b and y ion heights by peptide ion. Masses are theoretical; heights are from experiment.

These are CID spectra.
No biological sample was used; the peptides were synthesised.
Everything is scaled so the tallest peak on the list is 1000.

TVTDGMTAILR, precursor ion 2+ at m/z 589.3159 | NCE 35
- 175.119 (160) "y(1)";
- 201.123 (21) "b(2)";
- 288.203 (255) "y(2)";
- 302.171 (53) "b(3)";
- 401.287 (351) "y(3)";
- 417.198 (330) "b(4)";
- 438.734 (32) "y(8)++";
- 472.324 (362) "y(4)";
- 474.219 (64) "b(5)";
- 489.258 (149) "y(9)++";
- 538.792 (128) "y(10)++";
- 573.372 (787) "y(5)";
- 605.260 (96) "b(6)";
- 704.412 (213) "y(6)";
- 706.308 (53) "b(7)";
- 761.434 (638) "y(7)";
- 777.345 (85) "b(8)";
- 876.461 (1000) "y(8)";
- 890.429 (106) "b(9)";
- 977.508 (43) "y(9)";
- 1003.513 (85) "b(10)"

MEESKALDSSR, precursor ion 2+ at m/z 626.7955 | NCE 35
- 261.090 (220) "b(2)";
- 262.151 (50) "y(2)";
- 349.183 (770) "y(3)";
- 390.133 (140) "b(3)";
- 395.194 (50) "b(7)++";
- 432.233 (70) "y(8)++";
- 464.210 (270) "y(4)";
- 477.165 (120) "b(4)";
- 496.754 (240) "y(9)++";
- 561.275 (160) "y(10)++";
- 577.294 (460) "y(5)";
- 605.260 (160) "b(5)";
- 648.331 (1000) "y(6)";
- 676.297 (170) "b(6)";
- 776.426 (230) "y(7)";
- 789.381 (100) "b(7)";
- 863.458 (460) "y(8)";
- 904.408 (530) "b(8)";
- 991.440 (10) "b(9)";
- 992.501 (220) "y(9)";
- 1121.543 (40) "y(10)"

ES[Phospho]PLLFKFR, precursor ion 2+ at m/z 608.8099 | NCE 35
- 175.119 (20) "y(1)";
- 297.048 (40) "b(2)";
- 322.187 (150) "y(2)";
- 412.263 (20) "y(6)++";
- 450.282 (290) "y(3)";
- 460.789 (1000) "y(7)++";
- 507.185 (20) "b(4)";
- 544.289 (120) "y(8)++";
- 597.351 (200) "y(4)";
- 620.269 (20) "b(5)";
- 710.435 (50) "y(5)";
- 823.519 (20) "y(6)";
- 920.572 (70) "y(7)"

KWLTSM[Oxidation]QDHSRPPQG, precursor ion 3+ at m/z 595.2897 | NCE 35
- 315.182 (10) "b(2)";
- 389.701 (50) "y(7)++";
- 398.203 (90) "y(4)";
- 428.266 (10) "b(3)";
- 511.244 (20) "y(9)++";
- 529.313 (20) "b(4)";
- 554.305 (30) "y(5)";
- 572.266 (30) "b(9)++";
- 584.762 (40) "y(10)++";
- 628.278 (30) "y(11)++";
- 641.337 (70) "y(6)";
- 678.802 (180) "y(12)++";
- 693.833 (60) "b(11)++";
- 735.344 (260) "y(13)++";
- 778.395 (40) "y(7)";
- 790.886 (30) "b(13)++";
- 828.383 (1000) "y(14)++";
- 1006.466 (20) "b(8)"